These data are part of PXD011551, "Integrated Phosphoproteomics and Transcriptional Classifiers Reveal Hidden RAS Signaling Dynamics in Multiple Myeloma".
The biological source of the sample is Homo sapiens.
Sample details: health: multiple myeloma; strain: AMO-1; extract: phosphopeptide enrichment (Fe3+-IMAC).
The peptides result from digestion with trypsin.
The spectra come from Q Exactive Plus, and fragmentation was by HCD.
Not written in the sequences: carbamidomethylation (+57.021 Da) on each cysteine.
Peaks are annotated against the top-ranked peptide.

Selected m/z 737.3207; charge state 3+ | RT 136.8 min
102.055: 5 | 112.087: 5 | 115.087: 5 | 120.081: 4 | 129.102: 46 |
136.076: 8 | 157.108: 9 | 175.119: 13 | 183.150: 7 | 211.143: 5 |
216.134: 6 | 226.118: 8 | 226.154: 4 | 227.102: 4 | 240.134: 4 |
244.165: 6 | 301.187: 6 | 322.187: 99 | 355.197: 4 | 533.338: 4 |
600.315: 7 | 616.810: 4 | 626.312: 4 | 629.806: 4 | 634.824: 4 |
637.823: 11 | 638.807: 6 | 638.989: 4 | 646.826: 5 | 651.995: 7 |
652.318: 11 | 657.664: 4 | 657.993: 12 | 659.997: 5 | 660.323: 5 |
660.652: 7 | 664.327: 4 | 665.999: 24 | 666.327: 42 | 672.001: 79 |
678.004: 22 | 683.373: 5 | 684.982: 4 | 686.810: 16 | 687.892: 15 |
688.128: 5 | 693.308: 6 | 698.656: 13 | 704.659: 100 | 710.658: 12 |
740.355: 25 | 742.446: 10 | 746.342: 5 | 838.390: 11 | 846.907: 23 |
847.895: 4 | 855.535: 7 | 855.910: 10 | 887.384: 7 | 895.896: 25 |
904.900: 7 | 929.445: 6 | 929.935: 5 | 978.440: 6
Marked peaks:
m/z 704.659: precursor-H3PO4(3+)
m/z 322.187: y2
m/z 895.896: b14-H3PO4(2+)
m/z 740.355: b6
m/z 686.810: y10-H3PO4(2+)
m/z 175.119: y1
m/z 838.390: b13-H3PO4(2+)
m/z 157.108: y1-H2O
m/z 887.384: b13(2+)
m/z 600.315: b9(2+)
m/z 978.440: y15-H3PO4(2+)
m/z 746.342: y6-H3PO4
m/z 112.087: imm R-NH3
m/z 102.055: imm E
m/z 120.081: imm F
m/z 634.824: b10-H3PO4(2+)
m/z 240.134: b4-NH3(2+)
Possible sequences: {"RPLEEDFRRS[+79.9663]PT[+79.9663]EDFR": "probable"}
Formula: C88H138N28O35P2 | Calculated mass: 2208.9355 Da | Species: Homo sapiens | Measured neutral mass: 2208.940 Da | Order taken from the database: R1-D6, F7-R9, S10-E13